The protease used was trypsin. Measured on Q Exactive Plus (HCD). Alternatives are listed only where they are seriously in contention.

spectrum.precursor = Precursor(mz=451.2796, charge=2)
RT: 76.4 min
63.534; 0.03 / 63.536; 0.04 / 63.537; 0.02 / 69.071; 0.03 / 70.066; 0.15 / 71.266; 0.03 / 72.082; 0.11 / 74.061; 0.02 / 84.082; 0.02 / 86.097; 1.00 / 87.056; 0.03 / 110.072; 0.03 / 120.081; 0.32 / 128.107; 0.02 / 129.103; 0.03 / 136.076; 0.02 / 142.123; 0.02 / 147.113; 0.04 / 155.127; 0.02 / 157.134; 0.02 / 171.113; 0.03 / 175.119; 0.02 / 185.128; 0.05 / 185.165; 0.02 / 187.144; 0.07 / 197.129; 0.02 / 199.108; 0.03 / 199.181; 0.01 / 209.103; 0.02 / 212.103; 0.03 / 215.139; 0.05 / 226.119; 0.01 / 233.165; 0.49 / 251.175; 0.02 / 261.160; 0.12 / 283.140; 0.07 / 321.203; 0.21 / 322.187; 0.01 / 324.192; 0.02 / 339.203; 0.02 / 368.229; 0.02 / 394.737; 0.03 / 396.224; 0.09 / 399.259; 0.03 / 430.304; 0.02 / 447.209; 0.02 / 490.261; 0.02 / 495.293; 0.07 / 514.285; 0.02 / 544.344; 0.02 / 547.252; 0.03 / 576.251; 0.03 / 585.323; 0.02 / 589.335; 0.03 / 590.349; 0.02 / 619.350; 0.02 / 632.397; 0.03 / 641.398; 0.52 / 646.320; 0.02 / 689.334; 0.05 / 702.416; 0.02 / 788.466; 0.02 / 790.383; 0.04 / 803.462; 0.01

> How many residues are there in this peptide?
It has 8 residues.

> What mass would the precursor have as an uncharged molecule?
900.545 Da [(m/z − 1.00728) × 2].

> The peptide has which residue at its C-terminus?
K (lysine).

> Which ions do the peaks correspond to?
147.113 y1
430.304 y4
544.344 y5
641.398 y6
321.203 y6++
788.466 y7
394.737 y7++
261.160 b2
129.103 y1-H2O
233.165 a2
157.134 internal AL-CO
185.128 internal AL
212.103 internal PN
283.140 internal PNA
396.224 internal PNAL
495.293 internal PNALV
70.066 P immonium
72.082 V immonium
84.082 K-NH3 immonium
86.097 L/I immonium
87.056 N immonium
120.081 F immonium

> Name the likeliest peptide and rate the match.
IFPNALVK
Match confidence: 0.95

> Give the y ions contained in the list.
y1, y4, y5, y6 and y7.